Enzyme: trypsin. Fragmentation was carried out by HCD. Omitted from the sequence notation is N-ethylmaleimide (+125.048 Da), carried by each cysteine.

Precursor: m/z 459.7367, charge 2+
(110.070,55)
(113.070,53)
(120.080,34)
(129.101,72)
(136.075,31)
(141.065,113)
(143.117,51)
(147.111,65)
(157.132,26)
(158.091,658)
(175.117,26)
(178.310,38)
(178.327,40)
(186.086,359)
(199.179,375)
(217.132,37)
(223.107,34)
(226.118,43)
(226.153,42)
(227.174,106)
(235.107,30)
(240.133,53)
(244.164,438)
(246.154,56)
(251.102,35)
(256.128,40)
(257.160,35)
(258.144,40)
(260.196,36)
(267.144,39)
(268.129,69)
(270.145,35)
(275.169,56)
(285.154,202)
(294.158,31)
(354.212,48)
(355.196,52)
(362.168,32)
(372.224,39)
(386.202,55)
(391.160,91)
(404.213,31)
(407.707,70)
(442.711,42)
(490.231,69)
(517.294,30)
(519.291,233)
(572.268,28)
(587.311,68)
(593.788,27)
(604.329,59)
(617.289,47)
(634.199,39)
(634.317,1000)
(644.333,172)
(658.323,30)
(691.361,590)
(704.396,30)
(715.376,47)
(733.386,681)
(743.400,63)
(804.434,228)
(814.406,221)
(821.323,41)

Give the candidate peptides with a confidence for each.
NAVDFQPK - 0.99

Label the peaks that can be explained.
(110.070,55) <unassigned>
(113.070,53) <unassigned>
(120.080,34) <F immonium>
(129.101,72) <y1-H2O>
(136.075,31) <unassigned>
(141.065,113) <unassigned>
(143.117,51) <unassigned>
(147.111,65) <y1>
(157.132,26) <unassigned>
(158.091,658) <a2>
(175.117,26) <unassigned>
(178.310,38) <unassigned>
(178.327,40) <unassigned>
(186.086,359) <b2>
(199.179,375) <unassigned>
(217.132,37) <unassigned>
(223.107,34) <unassigned>
(226.118,43) <internal-QP>
(226.153,42) <y2-H2O>
(227.174,106) <unassigned>
(235.107,30) <unassigned>
(240.133,53) <unassigned>
(244.164,438) <y2>
(246.154,56) <unassigned>
(251.102,35) <unassigned>
(256.128,40) <unassigned>
(257.160,35) <a3>
(258.144,40) <unassigned>
(260.196,36) <unassigned>
(267.144,39) <b3-H2O>
(268.129,69) <b3-NH3>
(270.145,35) <unassigned>
(275.169,56) <unassigned>
(285.154,202) <b3>
(294.158,31) <unassigned>
(354.212,48) <y3-H2O>
(355.196,52) <y3-NH3>
(362.168,32) <internal-VDF>
(372.224,39) <y3>
(386.202,55) <unassigned>
(391.160,91) <internal-DFQ>
(404.213,31) <unassigned>
(407.707,70) <unassigned>
(442.711,42) <unassigned>
(490.231,69) <internal-VDFQ>
(517.294,30) <unassigned>
(519.291,233) <y4>
(572.268,28) <unassigned>
(587.311,68) <unassigned>
(593.788,27) <unassigned>
(604.329,59) <unassigned>
(617.289,47) <y5-NH3>
(634.199,39) <unassigned>
(634.317,1000) <y5>
(644.333,172) <unassigned>
(658.323,30) <unassigned>
(691.361,590) <unassigned>
(704.396,30) <unassigned>
(715.376,47) <y6-H2O>
(733.386,681) <y6>
(743.400,63) <unassigned>
(804.434,228) <y7>
(814.406,221) <unassigned>
(821.323,41) <unassigned>
Likely interfering peptide: IISSIEQK/2 at m/z 459.27, with 227.174 (b2), 275.169 (y2), 404.213 (y3), 517.294 (y4), 604.329 (y5), 691.361 (y6)